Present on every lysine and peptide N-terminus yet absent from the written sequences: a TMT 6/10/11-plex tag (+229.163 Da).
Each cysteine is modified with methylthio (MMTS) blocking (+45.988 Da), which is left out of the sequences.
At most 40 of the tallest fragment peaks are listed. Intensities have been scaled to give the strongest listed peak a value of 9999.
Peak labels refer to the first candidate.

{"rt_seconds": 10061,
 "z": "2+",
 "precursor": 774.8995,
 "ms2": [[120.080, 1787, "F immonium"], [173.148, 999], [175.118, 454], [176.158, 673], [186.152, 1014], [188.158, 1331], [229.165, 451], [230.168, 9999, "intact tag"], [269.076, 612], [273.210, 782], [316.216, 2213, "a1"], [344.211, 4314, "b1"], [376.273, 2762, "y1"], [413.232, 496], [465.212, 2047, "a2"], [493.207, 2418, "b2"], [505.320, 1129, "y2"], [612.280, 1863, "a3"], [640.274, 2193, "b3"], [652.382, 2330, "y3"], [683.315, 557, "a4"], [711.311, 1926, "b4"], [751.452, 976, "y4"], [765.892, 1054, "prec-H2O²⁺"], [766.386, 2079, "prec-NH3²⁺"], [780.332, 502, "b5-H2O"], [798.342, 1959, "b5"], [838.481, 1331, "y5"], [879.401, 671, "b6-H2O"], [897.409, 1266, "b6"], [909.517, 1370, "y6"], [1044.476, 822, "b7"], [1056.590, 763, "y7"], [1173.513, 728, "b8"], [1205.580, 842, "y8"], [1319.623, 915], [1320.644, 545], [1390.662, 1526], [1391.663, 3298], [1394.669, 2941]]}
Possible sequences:
  NCFASVFEK, 99%
Chemical formula: C64[13C]8H111N13[15N]2O18S2
Theoretical neutral mass: 1547.7882 Da
Matched intensity: 76%
Backbone bonds with an ion: 8 of 8

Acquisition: Species in the dataset: Mus musculus and Rattus norvegicus. The digest was prepared with trypsin. Source instrument: Q Exactive HF.